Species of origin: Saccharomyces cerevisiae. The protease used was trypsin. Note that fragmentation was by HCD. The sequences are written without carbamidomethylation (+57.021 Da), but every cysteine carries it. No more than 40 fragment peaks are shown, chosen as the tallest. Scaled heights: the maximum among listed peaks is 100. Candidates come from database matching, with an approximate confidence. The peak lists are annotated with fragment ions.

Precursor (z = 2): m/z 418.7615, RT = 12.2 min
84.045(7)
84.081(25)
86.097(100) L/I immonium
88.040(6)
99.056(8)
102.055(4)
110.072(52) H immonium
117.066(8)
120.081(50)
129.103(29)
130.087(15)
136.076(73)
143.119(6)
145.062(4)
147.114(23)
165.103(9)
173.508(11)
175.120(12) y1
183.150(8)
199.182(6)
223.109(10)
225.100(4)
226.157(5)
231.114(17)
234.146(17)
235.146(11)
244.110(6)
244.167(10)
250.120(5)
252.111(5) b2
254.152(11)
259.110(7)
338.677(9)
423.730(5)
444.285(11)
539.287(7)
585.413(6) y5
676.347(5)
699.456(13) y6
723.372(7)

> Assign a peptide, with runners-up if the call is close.
1) HNILALR (fairly high)

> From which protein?
T-complex protein 1 subunit zeta (CCT6, P39079), residues 312 to 318.